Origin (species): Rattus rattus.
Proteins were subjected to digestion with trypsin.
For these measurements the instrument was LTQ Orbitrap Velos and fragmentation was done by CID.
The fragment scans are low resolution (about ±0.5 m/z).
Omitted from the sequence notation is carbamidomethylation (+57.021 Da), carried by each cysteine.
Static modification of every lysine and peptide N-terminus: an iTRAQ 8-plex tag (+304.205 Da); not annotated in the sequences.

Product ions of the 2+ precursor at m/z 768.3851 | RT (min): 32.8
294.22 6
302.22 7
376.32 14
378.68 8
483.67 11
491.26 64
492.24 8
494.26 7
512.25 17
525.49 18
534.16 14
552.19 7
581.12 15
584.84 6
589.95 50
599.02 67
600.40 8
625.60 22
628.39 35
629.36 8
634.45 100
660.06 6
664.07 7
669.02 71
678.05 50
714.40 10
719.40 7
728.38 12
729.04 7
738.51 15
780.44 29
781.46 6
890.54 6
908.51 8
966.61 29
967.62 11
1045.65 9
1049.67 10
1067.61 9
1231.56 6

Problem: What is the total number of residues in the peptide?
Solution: It contains 11 residues.

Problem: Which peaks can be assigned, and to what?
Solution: [(634.45, "b9 2+"), (669.02, "b10-H2O 2+"), (599.02, "b8 2+"), (491.26, "b2"), (678.05, "b10 2+"), (628.39, "b3"), (780.44, "y7"), (966.61, "b6"), (738.51, "b4-H2O"), (581.12, "y10 2+"), (376.32, "b1"), (728.38, "a4"), (967.62, "b6 M+1"), (1049.67, "b7-H2O"), (1045.65, "y9"), (1067.61, "b7"), (629.36, "b3 M+1"), (600.40, "a3"), (492.24, "b2 M+1"), (908.51, "y8"), (552.19, "y5-H2O"), (781.46, "y7 M+1"), (890.54, "y8-H2O")]

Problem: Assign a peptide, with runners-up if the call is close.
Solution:
#1 ADHQPLTEASY (0.99)